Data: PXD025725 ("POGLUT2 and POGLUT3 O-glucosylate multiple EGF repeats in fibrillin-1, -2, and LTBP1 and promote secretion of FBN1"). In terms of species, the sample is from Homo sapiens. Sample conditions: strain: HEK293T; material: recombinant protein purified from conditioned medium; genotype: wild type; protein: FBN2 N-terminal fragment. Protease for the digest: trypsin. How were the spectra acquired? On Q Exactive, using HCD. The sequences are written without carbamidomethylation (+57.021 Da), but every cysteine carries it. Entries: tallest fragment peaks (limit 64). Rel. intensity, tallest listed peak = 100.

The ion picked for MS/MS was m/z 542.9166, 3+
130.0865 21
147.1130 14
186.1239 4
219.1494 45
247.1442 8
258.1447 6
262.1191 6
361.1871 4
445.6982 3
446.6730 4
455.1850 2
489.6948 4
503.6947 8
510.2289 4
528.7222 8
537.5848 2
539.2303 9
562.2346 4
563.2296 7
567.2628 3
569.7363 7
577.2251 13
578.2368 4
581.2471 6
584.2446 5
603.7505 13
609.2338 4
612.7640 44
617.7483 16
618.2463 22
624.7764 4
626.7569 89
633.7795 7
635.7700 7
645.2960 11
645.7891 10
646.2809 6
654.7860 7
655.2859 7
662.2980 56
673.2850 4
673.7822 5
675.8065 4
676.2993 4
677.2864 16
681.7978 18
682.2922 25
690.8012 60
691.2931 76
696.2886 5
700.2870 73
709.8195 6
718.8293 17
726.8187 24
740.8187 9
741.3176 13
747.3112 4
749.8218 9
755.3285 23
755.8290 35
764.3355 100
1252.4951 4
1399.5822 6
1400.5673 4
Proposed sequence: VFNVFCLYGNVEK plus a calcium ion in place of two protons (+37.947 Da), site not determined - 0.90
Protein: Heterogeneous nuclear ribonucleoprotein L (HNRNPL, P14866)
Protein positions: 399-411
Neutral mass: 1625.728 Da
Explained peaks:
130.0865 21 y(1)-NH3
147.1130 14 y(1)
186.1239 4 ?
219.1494 45 a(2)
247.1442 8 b(2)
258.1447 6 ?
262.1191 6 ?
361.1871 4 b(3)
445.6982 3 ?
446.6730 4 ?
455.1850 2 ?
489.6948 4 ?
503.6947 8 ?
510.2289 4 ?
528.7222 8 ?
537.5848 2 ?
539.2303 9 ?
562.2346 4 ?
563.2296 7 ?
567.2628 3 ?
569.7363 7 ?
577.2251 13 ?
578.2368 4 ?
581.2471 6 ?
584.2446 5 ?
603.7505 13 ?
609.2338 4 ?
612.7640 44 ?
617.7483 16 ?
618.2463 22 ?
624.7764 4 y(10)-H2O^2
626.7569 89 ?
633.7795 7 y(10)^2
635.7700 7 ?
645.2960 11 ?
645.7891 10 ?
646.2809 6 ?
654.7860 7 ?
655.2859 7 ?
662.2980 56 ?
673.2850 4 ?
673.7822 5 ?
675.8065 4 ?
676.2993 4 ?
677.2864 16 ?
681.7978 18 y(11)-H2O^2
682.2922 25 y(11)-NH3^2
690.8012 60 y(11)^2
691.2931 76 ?
696.2886 5 ?
700.2870 73 ?
709.8195 6 ?
718.8293 17 ?
726.8187 24 ?
740.8187 9 ?
741.3176 13 ?
747.3112 4 ?
749.8218 9 ?
755.3285 23 y(12)-H2O^2
755.8290 35 y(12)-NH3^2
764.3355 100 y(12)^2
1252.4951 4 ?
1399.5822 6 ?
1400.5673 4 ?